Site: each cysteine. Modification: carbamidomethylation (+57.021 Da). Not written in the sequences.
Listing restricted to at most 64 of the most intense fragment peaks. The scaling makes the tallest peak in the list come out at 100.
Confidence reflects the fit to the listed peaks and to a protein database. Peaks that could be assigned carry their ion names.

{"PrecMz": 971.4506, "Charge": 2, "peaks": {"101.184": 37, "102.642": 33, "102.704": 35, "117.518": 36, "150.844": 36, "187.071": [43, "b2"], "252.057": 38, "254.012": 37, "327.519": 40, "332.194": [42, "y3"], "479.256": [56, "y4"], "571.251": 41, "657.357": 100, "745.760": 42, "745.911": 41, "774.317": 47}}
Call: GEEDDGLLMGDIFAFQGK [tentative]
Precursor neutral mass: 1940.887 Da

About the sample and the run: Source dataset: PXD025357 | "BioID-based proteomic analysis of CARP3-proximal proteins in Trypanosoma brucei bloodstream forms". The material is from Trypanosoma brucei. Recorded for this sample: material: cells; time: bloodstream form. Protease used: trypsin. Data were collected on Q Exactive. Fragments with a clear isotope pattern were recalculated as singly charged ions.